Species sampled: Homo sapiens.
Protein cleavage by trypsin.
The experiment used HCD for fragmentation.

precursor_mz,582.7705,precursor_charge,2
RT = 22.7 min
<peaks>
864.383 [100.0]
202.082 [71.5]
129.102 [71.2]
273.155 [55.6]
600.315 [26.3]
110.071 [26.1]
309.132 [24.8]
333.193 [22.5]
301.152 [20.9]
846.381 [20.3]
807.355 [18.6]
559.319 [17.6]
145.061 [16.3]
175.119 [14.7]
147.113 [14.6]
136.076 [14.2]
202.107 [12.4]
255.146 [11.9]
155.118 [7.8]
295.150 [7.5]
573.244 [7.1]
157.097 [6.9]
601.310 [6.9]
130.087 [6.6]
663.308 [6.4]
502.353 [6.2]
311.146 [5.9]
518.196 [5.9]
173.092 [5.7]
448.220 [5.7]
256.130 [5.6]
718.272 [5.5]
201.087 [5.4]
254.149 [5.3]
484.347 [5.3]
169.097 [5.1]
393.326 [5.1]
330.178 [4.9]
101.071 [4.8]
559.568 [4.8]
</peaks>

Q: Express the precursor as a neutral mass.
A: M = (m/z − 1.00728) × 2 = 1163.526 Da.

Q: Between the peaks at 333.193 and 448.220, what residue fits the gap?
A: Delta = 115.027; match: asparagine (N) with deamidation (residue mass 115.027).

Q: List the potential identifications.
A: SGGVGGSNTN(deam)WK
Confidence in the match: probable

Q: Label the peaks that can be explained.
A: y8 at 864.383; b3 at 202.082; y1-H2O at 129.102; a4 at 273.155; y2 at 333.193; b4 at 301.152; y8-H2O at 846.381; y7 at 807.355; b2 at 145.061; y1 at 147.113; internal GV at 157.097; y1-NH3 at 130.087; y5 at 663.308; y3 at 448.220

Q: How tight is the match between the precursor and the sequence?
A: The calculated m/z equals 582.7676; accordingly, the error equals +4.9 ppm.